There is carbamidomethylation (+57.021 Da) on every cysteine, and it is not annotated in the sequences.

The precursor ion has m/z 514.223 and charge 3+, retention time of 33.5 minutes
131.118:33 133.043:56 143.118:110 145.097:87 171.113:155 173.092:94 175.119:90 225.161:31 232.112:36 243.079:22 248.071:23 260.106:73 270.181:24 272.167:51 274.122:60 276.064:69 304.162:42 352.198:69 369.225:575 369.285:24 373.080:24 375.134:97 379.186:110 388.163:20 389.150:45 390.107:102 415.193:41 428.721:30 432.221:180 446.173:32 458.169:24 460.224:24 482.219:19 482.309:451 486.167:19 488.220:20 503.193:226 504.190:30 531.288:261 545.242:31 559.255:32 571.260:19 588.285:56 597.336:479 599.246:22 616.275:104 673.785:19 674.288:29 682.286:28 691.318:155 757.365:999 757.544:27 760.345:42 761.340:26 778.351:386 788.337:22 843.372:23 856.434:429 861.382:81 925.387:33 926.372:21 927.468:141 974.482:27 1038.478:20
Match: LCNDLM(ox)SCVQER (confidence 0.99)
Chemical formula: C59H101N19O23S3
Explained intensity: 29%
Cleavages seen: 10 of 11
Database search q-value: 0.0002
Observed mass: 1539.647 Da
Labelled peaks: 133.043 [Imm-C(cam)], 175.119 [y1], 274.122 [b2], 304.162 [y2], 388.163 [b3], 390.107 [int(CND)], 415.193 [y3-NH3], 432.221 [y3], 486.167 [b4-NH3], 503.193 [b4], 531.288 [y4], 588.285 [a5], 599.246 [b5-NH3], 616.275 [b5], 674.288 [y5-NH3], 691.318 [y5], 760.345 [y6-H2O], 778.351 [y6], 925.387 [y7], 1038.478 [y8]
Apparently also in the isolation window: TAVCDIPPR, 2+, precursor 514.76. Ions: 173.092 [b2], 369.225 [y3], 482.309 [y4], 597.336 [y5], 757.365 [y6], 856.434 [y7], 927.468 [y8]

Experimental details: Taxon: Rattus norvegicus. Proteins were cut into peptides with trypsin. Spectra were recorded on Orbitrap Exploris 480 using HCD fragmentation.